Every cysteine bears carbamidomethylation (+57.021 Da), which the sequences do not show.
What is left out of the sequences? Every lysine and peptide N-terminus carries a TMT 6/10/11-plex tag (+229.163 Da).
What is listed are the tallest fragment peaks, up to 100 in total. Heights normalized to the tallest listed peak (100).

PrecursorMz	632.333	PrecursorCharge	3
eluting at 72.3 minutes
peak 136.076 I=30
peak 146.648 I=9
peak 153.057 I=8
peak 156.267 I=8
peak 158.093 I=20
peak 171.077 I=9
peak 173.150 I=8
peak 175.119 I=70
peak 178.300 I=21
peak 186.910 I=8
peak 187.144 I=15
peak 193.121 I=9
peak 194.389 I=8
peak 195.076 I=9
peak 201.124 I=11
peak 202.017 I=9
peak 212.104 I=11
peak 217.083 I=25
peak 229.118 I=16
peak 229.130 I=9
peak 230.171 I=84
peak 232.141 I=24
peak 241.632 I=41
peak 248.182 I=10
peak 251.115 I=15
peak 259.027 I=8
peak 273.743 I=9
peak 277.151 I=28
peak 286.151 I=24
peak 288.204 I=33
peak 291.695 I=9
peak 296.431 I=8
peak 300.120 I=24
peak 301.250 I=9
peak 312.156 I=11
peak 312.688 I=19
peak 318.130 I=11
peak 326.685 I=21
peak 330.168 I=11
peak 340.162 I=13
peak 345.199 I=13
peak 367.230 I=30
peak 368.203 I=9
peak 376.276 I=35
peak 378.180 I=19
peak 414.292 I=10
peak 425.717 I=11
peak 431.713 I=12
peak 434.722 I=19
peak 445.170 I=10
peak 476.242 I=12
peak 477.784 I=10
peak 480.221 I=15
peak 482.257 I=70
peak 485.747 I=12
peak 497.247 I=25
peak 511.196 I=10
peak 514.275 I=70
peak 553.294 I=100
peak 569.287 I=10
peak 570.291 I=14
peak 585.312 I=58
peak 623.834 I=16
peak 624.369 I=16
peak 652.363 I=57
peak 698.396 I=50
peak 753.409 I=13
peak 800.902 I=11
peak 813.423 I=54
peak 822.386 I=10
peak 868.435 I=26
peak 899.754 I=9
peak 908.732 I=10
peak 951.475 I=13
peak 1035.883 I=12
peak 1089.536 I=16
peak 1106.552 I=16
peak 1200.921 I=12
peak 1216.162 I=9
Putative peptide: HDAVTDTIDIAPNQR
Posterior probability: 99%
Runners-up: none found
Formula: C77[13C]4H132N23[15N]O28
Bond coverage: 11 of 14
Organism: Mus musculus
Order not fixed by the main ion series: T7-I8, P12-Q14
Peak annotations: 158.093: y1-NH3, 175.119: y1, 201.124: internal VT, 212.104: internal PN, 217.083: internal TD, 229.118: internal ID, 230.171: whole tag, 241.632: b2 2+, 277.151: b3 2+, 286.151: y2-NH3, 300.120: internal TDT-H2O, 312.156: internal DTI-H2O, 318.130: internal TDT, 326.685: b4 2+, 330.168: internal DTI, 340.162: internal PNQ, 367.230: b1, 368.203: b5-H2O 2+, 425.717: b6-H2O 2+, 434.722: b6 2+, 476.242: b7-H2O 2+, 482.257: b2, 497.247: y4-NH3, 514.275: y4, 553.294: b3, 585.312: y5, 624.369: a4, 652.363: b4, 698.396: y6, 753.409: b5, 813.423: y7, 868.435: b6, 951.475: b7-H2O

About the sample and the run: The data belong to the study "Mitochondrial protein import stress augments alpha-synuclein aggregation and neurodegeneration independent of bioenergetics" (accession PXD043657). The sample under study is from Mus musculus. Sample conditions: material: spinal cord, Triton X-100 insoluble fraction; extract: 0.5% Triton X-100 insoluble fraction. Digest: trypsin. Which instrument? Orbitrap Fusion Lumos.